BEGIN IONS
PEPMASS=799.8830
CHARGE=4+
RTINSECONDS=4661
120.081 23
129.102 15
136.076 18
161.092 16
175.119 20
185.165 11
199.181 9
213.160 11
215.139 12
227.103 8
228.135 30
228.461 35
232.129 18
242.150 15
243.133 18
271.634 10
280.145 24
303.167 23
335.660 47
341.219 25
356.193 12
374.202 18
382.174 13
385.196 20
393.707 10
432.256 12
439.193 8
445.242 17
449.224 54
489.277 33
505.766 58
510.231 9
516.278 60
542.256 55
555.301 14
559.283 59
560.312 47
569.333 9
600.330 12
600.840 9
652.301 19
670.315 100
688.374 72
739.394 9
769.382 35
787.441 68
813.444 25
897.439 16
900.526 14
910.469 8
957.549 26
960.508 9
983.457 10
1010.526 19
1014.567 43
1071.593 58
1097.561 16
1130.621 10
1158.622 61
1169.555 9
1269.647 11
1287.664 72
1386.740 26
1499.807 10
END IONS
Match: IEVSTEEAPEEENDFFNSFTTVLHKQR (low, 60%); alternatively something else (low, 40%)
Explained peaks: 175.119 [y1], 739.394 [y12^2], 1169.555 [y19^2], 243.133 [b2], 432.256 [y7-H2O^2], 600.330 [y10-NH3^2], 983.457 [y16-NH3^2], 215.139 [a2], 120.081 [imm(F)]

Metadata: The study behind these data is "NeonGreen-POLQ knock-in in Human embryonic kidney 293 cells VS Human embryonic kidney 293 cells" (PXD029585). The analysed material came from Homo sapiens. Digestion was done with trypsin. Mass spectrometer: Orbitrap Exploris 480. Fragmentation method: HCD.